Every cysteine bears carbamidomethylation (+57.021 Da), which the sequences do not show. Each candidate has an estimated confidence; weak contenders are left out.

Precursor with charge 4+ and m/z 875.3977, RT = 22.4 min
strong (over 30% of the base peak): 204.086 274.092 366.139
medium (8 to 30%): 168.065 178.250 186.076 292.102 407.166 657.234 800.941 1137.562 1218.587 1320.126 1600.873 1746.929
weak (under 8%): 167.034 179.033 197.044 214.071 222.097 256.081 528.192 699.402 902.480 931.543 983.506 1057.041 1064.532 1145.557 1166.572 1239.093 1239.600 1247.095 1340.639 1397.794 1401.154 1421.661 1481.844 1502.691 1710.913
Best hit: unknown

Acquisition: The origin of the sample is Homo sapiens. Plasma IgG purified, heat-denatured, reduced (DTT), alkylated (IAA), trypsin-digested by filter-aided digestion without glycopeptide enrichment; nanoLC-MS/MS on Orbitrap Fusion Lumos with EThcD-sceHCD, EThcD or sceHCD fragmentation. Experimental condition: material: blood plasma IgG; clinical group: healthy control. The proteins had been digested by trypsin. The measurements used Orbitrap Fusion Lumos as the mass spectrometer and HCD for fragmentation.